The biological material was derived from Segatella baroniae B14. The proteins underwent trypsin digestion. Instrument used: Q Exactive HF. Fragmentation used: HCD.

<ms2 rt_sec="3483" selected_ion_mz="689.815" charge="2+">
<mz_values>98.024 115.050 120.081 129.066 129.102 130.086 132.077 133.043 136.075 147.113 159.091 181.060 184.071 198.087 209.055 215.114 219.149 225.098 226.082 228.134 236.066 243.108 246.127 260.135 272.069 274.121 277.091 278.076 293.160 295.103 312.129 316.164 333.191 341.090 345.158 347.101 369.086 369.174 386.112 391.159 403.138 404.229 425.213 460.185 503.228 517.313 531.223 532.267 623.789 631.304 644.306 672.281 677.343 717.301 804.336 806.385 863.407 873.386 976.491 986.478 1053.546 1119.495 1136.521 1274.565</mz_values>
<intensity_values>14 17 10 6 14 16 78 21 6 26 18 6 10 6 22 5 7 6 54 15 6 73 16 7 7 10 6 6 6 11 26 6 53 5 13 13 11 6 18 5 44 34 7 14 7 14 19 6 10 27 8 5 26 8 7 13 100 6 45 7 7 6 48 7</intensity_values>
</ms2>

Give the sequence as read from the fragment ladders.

The precursor ion at m/z 689.815 carries charge 2+, so its neutral mass is 1377.615 Da.

y series (read from the C-terminus; start 19.018, water plus a proton):
y1 147.113: +128.095 = K
y2 333.191: +186.078 = W
y3 404.229: +71.038 = A
y4 517.313: +113.084 = L/I
y5 677.343: +160.030 = C(+57.02)
y6 806.385: +129.042 = E
y7 863.407: +57.022 = G
y8 976.491: +113.084 = L/I
y9 1136.521: +160.030 = C(+57.02)
MH+ minus the last y ion: 242.10 = a gap, perhaps N + Q

b fragments, read from the N-terminus, starting with one proton (1.007):
b2 243.108: +242.101 = a gap, perhaps N + Q
b3 403.138: +160.030 = C(+57.02)

Reading, N- to C-terminus: {242.101}C[Carbamidomethyl]LGEC[Carbamidomethyl]LAWK (unresolved stretches are given as masses). Each L may be isoleucine.

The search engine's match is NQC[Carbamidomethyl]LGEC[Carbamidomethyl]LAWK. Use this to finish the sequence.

NQ weighs 242.102, for the gap of 242.101.
Whole peptide: calculated 1377.617 Da, measured 1377.615.

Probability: 0.99
Ions assigned: 129.10 is y1-H2O, 130.09 is y1-NH3, 133.04 is immonium C(cam), 147.11 is y1, 159.09 is immonium W, 215.11 is a2, 225.10 is b2-H2O, 226.08 is b2-NH3, 243.11 is b2, 246.13 is C[Carbamidomethyl]L-CO internal, 274.12 is C[Carbamidomethyl]L internal, 316.16 is y2-NH3, 333.19 is y2, 345.16 is C[Carbamidomethyl]LA internal, 347.10 is GEC[Carbamidomethyl] internal, 386.11 is b3-NH3, 403.14 is b3, 404.23 is y3, 460.19 is C[Carbamidomethyl]LGE internal, 517.31 is y4, 623.79 is y10-H2O++, 677.34 is y5, 806.39 is y6, 863.41 is y7, 976.49 is y8, 1119.50 is y9-NH3, 1136.52 is y9